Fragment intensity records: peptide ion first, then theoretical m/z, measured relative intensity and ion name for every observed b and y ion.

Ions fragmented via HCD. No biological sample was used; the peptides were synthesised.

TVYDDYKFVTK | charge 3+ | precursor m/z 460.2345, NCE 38
147.11	63	y1
201.12	46	b2
248.16	100	y2
311.70	2	y5^2
347.23	32	y3
393.23	13	y6^2
450.74	9	y7^2
494.30	81	y4
508.26	14	y8^2
589.79	6	y9^2
622.39	38	y5
785.46	21	y6
900.48	17	y7
1015.51	21	y8
1178.57	2	y9

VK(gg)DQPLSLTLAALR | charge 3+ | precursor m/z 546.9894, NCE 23
175.12	4	y1
272.18	4	y5^2
288.20	9	y2
293.15	3	b4^2
322.71	12	y6^2
341.68	43	b5^2
359.24	29	y3
379.25	11	y7^2
398.22	25	b6^2
422.77	3	y8^2
430.28	89	y4
441.74	32	b7^2
457.24	2	b3
498.28	10	b8^2
527.83	6	y10^2
543.36	73	y5
548.80	39	b9^2
585.30	65	b4
605.35	6	b10^2
640.86	11	b11^2
644.41	92	y6
676.38	3	b12^2
682.35	12	b5
757.49	26	y7
795.44	21	b6
844.53	100	y8
882.47	22	b7
957.61	3	y9
995.55	11	b8
1096.60	5	b9

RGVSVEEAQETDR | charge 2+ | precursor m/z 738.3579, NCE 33
175.12	100	y1
290.15	5	y2
313.20	5	b3
391.19	28	y3
400.23	5	b4
414.71	5	b8^2
478.74	4	b9^2
499.30	7	b5
520.24	3	y4
628.34	22	b6
648.29	3	y5
719.33	25	y6
757.38	31	b7
828.42	13	b8
848.37	18	y7
956.48	18	b9
977.42	10	y8
1076.49	5	y9
1085.52	25	b10
1163.52	9	y10
1186.57	5	b11
1301.60	59	b12
1319.61	29	y12

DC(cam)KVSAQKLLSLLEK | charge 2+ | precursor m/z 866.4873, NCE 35
147.11	59	y1
276.06	100	b2
276.16	42	y2
389.24	45	y3
404.16	39	b3
502.32	20	y4
503.23	83	b4
515.77	6	b9^2
589.36	42	y5
590.26	19	b5
615.38	7	y11^2
661.30	10	b6
664.91	7	y12^2
672.37	7	b12^2
702.44	25	y6
728.96	29	y13^2
789.36	13	b7
793.43	9	b14^2
808.97	30	y14^2
815.52	29	y7
917.45	6	b8
943.62	26	y8
1030.54	12	b9
1071.68	13	y9
1142.71	24	y10
1229.75	73	y11
1328.81	31	y12
1456.82	9	b13

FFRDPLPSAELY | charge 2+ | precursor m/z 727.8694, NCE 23
182.08	8	y1
295.17	23	y2
424.21	4	y3
437.23	2	b7^2
451.25	2	b3
480.75	2	b8^2
495.24	2	y4
516.27	11	b9^2
566.27	4	b4
580.79	100	b10^2
582.28	1	y5
637.33	71	b11^2
679.33	39	y6
776.41	62	b6
873.46	3	b7
889.47	3	y8
960.49	5	b8
1004.49	2	y9
1031.53	13	b9
1160.57	54	b10
1273.66	6	b11

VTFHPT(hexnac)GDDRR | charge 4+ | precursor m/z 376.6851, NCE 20
166.11	9	y2^2
175.12	2	y1
201.12	13	b2
223.63	54	y3^2
243.13	2	b4^2
331.22	4	y2
386.18	34	y8^3
435.21	42	y9^3
446.25	2	y3
468.89	100	y10^3
485.25	5	b4
510.24	44	y7^2
578.77	16	y8^2

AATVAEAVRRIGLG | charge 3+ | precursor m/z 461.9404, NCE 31
143.08	11	b2
189.12	1	y2
244.13	4	b3
421.27	7	y8^2
485.79	5	y9^2
521.31	68	y10^2
570.85	43	y11^2
621.37	100	y12^2
656.89	18	y13^2

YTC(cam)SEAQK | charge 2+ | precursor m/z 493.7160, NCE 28
147.11	11	y1
238.13	4	y4^2
265.12	36	b2
275.17	3	y2
346.21	9	y3
361.66	17	y6^2
412.18	13	y7^2
562.28	25	y5
722.31	100	y6
823.36	49	y7

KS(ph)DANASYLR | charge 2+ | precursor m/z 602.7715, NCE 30
175.12	33	y1
288.20	10	y2
296.10	12	b2
411.13	10	b3
451.27	12	y3
538.30	39	y4
609.34	43	y5
723.38	49	y6
794.42	78	y7
909.44	100	y8
1076.44	43	y9

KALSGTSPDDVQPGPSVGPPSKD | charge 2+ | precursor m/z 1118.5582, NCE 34
200.14	4	b2
262.14	11	y2
313.22	16	b3
349.17	2	y3
400.26	13	b4
446.22	24	y4
457.28	8	b5
543.28	100	y5
558.32	16	b6
583.30	3	y12^2
600.30	98	y6
645.36	29	b7
699.37	15	y7
786.40	4	y8
796.38	3	y16^2
857.44	10	b9
883.45	19	y9
940.47	11	y10
972.46	19	b10
1037.53	95	y11
1054.51	2	y22^2
1071.53	12	b11
1165.58	4	y12
1199.59	29	b12
1264.65	6	y13
1353.66	1	b14
1379.68	2	y14

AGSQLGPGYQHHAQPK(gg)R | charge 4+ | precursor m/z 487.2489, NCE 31
129.07	17	b2
175.12	5	y1
216.10	29	b3
257.66	4	y3^2
344.16	11	b4
425.74	12	y6^2
426.89	2	y9^3
445.89	3	y10^3
457.24	3	b5
478.24	78	y11^3
494.27	19	y7^2
497.25	69	y12^3
514.31	37	y3
534.95	16	y13^3
558.29	9	y8^2
606.64	2	y15^3
611.31	2	b7
625.65	2	y16^3
639.83	18	y9^2
642.37	10	y4
668.34	65	b8
713.41	18	y5
716.86	83	y11^2
745.37	100	y12^2
801.92	32	y13^2
850.46	13	y6
987.52	5	y7
1115.58	1	y8

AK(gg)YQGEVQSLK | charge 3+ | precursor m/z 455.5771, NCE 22
147.11	9	y1
239.13	4	b3^2
260.20	5	y2
287.68	21	y5^2
303.16	11	b4^2
314.18	22	b2
331.67	5	b5^2
347.23	29	y3
380.71	7	y7^2
396.19	19	b6^2
444.74	5	y8^2
475.29	64	y4
477.25	14	b3
526.27	14	y9^2
574.36	100	y5
605.30	20	b4
647.34	7	y10^2
662.33	17	b5
703.40	20	y6
760.42	74	y7
791.37	31	b6
890.44	3	b7